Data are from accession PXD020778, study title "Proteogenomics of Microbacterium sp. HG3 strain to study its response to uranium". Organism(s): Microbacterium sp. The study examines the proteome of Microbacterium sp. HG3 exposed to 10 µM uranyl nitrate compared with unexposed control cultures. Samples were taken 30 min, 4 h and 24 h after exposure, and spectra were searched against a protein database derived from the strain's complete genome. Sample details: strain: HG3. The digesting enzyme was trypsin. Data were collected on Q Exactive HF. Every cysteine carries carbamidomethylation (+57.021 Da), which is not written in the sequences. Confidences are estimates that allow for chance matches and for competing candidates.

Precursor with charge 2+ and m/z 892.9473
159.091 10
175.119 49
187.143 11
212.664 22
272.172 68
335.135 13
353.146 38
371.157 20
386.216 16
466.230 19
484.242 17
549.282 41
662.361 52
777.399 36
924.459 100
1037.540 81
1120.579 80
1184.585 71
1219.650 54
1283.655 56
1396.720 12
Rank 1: EASTLVM(ox)LFDIYNPR
Reliability: 50%
Runners-up: EASTLVM(ox)IFDIYNPR (50%)
I/L variants: identical fragment masses.
Precursor neutral mass: 1783.880 Da
Peak labels (top candidate):
175.12,y1
272.17,y2
386.22,y3
549.28,y4
662.36,y5
777.40,y6
924.46,y7
1037.54,y8
1184.59,y9
1283.66,y10
1396.72,y11
1120.58,y9-CH4SO
1219.65,y10-CH4SO
371.16,b4-H2O
484.24,b5-H2O